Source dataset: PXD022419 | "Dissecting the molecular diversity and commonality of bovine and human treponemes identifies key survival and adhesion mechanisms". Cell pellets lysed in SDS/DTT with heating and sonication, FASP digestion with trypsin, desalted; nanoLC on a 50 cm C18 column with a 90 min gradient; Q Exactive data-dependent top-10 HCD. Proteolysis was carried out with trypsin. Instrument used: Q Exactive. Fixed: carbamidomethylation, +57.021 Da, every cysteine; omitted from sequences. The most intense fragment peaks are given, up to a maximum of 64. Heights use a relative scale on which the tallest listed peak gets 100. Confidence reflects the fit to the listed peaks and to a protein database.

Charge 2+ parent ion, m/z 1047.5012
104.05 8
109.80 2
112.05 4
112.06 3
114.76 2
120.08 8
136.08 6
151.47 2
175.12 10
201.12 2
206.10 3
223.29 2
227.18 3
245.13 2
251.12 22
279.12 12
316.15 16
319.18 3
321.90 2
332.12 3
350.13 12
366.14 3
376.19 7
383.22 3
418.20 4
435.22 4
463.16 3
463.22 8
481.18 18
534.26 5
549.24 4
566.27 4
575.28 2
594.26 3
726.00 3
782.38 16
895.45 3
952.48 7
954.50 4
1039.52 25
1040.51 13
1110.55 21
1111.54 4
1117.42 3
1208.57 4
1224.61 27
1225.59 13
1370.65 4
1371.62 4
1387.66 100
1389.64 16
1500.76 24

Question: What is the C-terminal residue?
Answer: The residue is arginine (R).

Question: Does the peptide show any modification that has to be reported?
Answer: No, none to report.

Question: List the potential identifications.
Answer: MFSDLIYNASGITFSASNR (confidence 99%)

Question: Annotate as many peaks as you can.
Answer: immonium M at 104.05 | immonium F at 120.08 | immonium Y at 136.08 | y1 at 175.12 | LI internal at 227.18 | a2 at 251.12 | b2 at 279.12 | SDL internal at 316.15 | FSD-H2O internal at 332.12 | FSD internal at 350.13 | b3 at 366.14 | y3 at 376.19 | b4-H2O at 463.16 | FSDL internal at 463.22 | b4 at 481.18 | y5 at 534.26 | a5 at 566.27 | b5 at 594.26 | y7 at 782.38 | y8 at 895.45 | y9 at 952.48 | y10 at 1039.52 | y11 at 1110.55 | y12 at 1224.61 | y13-NH3 at 1370.65 | y13 at 1387.66 | y14 at 1500.76

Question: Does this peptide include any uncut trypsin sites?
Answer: Count: 0.

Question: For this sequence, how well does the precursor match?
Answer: Theory gives m/z 1047.5017; the error is then -0.5 ppm.